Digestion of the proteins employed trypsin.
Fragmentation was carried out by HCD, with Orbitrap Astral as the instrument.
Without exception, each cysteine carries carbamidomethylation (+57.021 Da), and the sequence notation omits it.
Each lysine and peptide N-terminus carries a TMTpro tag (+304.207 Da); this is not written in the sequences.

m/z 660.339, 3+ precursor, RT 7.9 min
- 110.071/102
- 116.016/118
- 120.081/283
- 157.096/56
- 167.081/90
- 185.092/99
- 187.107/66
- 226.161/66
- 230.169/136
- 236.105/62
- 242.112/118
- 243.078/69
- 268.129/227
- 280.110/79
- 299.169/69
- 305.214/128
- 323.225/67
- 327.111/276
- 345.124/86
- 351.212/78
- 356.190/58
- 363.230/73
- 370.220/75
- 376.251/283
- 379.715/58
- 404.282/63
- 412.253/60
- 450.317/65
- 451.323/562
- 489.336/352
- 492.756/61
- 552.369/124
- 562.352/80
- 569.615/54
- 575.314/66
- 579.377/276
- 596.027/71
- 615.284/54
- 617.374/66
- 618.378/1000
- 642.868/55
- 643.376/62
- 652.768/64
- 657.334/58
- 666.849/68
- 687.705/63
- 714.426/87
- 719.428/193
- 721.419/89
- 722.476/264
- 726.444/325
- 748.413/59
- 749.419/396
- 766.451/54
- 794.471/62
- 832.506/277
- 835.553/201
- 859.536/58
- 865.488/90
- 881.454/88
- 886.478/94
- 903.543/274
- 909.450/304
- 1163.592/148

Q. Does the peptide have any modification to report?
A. No.

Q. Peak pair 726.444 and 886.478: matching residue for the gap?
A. The spacing comes out at 160.034. That corresponds to cysteine (C) with carbamidomethylation, residue mass 160.031.

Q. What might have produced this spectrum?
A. ALEMCPSCFQK
Reliability: secure, 99%

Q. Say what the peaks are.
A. imm. F (120.081), int(PS-CO) (157.096), int(PS-H2O) (167.081), int(PS) (185.092), y1++ (226.161), whole tag (305.214), int(CPS-H2O) (327.111), int(CPS) (345.124), b1 (376.251), y1 (451.323), b2 (489.336), y2-NH3 (562.352), y2 (579.377), b3 (618.378), a4 (721.419), y3 (726.444), b4 (749.419), a5 (881.454), y4 (886.478), b5 (909.450)

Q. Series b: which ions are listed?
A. b1, b2, b3, b4 and b5.